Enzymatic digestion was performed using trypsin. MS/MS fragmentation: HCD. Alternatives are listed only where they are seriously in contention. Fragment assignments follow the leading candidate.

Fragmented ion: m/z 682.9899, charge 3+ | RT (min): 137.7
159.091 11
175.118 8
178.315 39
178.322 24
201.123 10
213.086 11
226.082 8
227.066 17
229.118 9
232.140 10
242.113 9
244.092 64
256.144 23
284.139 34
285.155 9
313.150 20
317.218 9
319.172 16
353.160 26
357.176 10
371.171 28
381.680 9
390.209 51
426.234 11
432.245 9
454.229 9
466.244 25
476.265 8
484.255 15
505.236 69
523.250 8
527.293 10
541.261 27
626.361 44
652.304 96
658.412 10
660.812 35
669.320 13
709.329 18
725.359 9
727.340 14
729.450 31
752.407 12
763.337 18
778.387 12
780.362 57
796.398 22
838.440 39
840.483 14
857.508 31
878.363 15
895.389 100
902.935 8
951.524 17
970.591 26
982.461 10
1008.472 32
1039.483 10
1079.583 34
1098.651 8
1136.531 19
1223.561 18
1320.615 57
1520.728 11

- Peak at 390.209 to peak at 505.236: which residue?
  Measured gap 115.027 versus residue mass 115.027: a match to aspartate (D).

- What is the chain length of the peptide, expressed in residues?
  It has 19 residues.

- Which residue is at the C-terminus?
  R = arginine.

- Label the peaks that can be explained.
  W immonium	159.091
y(1)	175.118
internal SL	201.123
b(2)-18	226.082
b(2)-17	227.066
internal LD	229.118
y(2)	232.140
internal PSG	242.113
b(2)	244.092
internal PW-28	256.144
internal PW	284.139
a(3)	313.150
y(3)	319.172
internal PWS-18	353.160
internal LDQ	357.176
internal PWS	371.171
y(7)-18^2+	381.680
y(4)	390.209
internal PSGAL	426.234
internal PWSL	484.255
y(5)	505.236
internal PSGALD	541.261
y(6)	652.304
y(13)^2+	660.812
b(6)-18	709.329
b(6)	727.340
y(7)-17	763.337
y(7)	780.362
y(8)-17	878.363
y(8)	895.389
y(9)	1008.472
b(10)	1039.483
y(11)	1136.531
y(12)	1223.561
y(13)	1320.615
y(15)	1520.728

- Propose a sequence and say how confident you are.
  DQPWSLPSGALDQFDASGR
Match confidence: 99%
Alternative assignments: n/a

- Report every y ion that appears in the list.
  y1, y2, y3, y4, y5, y6, y7, y8, y9, y11, y12, y13 and y15.